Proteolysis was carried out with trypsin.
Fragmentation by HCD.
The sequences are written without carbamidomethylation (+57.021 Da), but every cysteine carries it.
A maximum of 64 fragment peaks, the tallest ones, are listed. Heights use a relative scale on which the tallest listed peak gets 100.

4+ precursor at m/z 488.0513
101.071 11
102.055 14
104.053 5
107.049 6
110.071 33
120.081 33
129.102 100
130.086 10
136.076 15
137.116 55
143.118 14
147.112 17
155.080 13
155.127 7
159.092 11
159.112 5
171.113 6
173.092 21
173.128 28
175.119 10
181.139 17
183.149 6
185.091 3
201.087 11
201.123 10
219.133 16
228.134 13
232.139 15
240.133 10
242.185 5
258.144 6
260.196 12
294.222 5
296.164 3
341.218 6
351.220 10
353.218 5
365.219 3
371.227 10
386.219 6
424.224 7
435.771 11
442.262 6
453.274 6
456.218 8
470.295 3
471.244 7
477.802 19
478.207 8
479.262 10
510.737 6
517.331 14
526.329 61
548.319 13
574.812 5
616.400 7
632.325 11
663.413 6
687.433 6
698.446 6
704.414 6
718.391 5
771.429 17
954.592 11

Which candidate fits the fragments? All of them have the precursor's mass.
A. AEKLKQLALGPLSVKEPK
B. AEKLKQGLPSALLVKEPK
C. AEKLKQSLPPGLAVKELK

Selected: C, AEKLKQSLPPGLAVKELK. Matched fragment ions of the b and y series: 4 for A, 4 for B and 11 for C.

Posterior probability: 99%
Peak identities: 147.112 y1, 260.196 y2, 517.331 y4, 616.400 y5, 687.433 y6, 954.592 y9, 477.802 y9(2+), 526.329 y10(2+), 351.220 y10(3+), 201.087 b2, 442.262 b4, 129.102 y1-18, 130.086 y1-17, 242.185 y2-18, 371.227 y3-18, 173.092 a2, 341.218 internal-GLAV, 365.219 internal-LPPG, 470.295 internal-VKEL, 101.071 imm. Q, 102.055 imm. E